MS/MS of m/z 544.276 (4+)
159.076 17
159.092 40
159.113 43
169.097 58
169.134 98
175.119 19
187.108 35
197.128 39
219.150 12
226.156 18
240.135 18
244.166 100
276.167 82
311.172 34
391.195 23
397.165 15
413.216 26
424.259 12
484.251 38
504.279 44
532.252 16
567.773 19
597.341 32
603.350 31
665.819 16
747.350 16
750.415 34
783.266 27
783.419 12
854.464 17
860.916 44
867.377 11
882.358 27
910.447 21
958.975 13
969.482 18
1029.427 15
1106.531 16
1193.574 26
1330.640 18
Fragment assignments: -
Ranked matches: no reliable match

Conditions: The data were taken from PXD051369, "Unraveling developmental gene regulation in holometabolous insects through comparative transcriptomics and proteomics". The biological material was derived from Bombyx mori. Sample details: material: whole animal; time: egg, freshly laid (white); stage: egg. Proteolytic enzyme: trypsin. MS instrument: Orbitrap Exploris 480 | fragmentation: HCD.